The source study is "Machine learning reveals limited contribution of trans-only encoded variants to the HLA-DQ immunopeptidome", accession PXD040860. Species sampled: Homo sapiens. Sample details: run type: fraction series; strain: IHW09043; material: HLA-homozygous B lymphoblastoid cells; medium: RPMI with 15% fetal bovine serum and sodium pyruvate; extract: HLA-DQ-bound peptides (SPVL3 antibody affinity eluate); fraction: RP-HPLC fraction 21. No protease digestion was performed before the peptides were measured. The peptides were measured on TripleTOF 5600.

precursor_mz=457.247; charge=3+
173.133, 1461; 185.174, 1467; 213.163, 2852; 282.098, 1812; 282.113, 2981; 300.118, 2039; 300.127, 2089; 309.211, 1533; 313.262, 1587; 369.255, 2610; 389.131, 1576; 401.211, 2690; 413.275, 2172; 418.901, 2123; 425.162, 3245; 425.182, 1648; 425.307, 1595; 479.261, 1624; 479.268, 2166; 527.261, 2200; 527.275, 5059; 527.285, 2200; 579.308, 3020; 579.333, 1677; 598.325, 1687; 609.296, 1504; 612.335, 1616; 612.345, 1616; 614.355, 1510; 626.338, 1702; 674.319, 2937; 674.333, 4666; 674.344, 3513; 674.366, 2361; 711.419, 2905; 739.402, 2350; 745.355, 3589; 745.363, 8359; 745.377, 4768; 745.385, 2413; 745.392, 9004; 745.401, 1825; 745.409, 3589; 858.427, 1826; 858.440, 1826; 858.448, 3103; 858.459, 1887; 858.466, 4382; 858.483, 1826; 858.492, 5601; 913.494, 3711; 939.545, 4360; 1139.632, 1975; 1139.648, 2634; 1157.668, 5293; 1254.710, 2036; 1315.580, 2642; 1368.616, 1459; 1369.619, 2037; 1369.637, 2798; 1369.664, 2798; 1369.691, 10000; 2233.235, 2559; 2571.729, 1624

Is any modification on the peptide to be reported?
No, none.

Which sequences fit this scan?
#1 DPSLVIAFGRGHT [0.99]

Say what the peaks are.
282.113 b3-H2O | 300.118 b3 | 479.268 y9²⁺ | 527.275 y5 | 579.333 y11²⁺ | 674.333 y6 | 745.377 y7 | 858.459 y8 | 1139.632 y11-H2O | 1254.710 y12

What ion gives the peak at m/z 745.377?
m/z 745.377 is due to y7, that is, the last 7 residues (AFGRGHT), charge 1+.

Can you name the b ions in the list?
b3.